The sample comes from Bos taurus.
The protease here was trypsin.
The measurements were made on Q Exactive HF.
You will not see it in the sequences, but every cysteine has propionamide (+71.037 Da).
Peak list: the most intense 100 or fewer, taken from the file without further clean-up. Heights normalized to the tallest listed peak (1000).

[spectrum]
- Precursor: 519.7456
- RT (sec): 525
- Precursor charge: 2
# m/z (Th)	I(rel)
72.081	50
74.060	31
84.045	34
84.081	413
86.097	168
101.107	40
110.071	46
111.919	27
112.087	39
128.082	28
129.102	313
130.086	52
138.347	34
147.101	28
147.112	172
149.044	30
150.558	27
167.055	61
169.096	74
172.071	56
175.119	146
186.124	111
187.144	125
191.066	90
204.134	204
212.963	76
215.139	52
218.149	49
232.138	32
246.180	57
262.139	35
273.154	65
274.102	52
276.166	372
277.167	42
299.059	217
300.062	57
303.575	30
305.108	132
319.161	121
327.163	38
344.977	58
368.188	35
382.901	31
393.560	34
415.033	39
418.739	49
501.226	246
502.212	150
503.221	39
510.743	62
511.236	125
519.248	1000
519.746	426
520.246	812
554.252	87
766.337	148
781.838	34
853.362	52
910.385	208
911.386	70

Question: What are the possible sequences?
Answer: KGSPDYSER - 99%

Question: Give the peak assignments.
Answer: 175.119 -> y1 | 554.252 -> y4 | 766.337 -> y6 | 853.362 -> y7 | 910.385 -> y8 | 186.124 -> b2 | 273.154 -> b3 | 169.096 -> b2-NH3 | 101.107 -> a1 | 510.743 -> precursor-H2O++ | 511.236 -> precursor-NH3++ | 519.746 -> precursor++ | 84.045 -> imm E-H2O | 84.081 -> imm K-NH3 | 112.087 -> imm R-NH3 | 911.386 -> y8 iso1

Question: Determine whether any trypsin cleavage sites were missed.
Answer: The sequence shows 1: after K1.

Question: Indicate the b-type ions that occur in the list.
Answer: b2 and b3.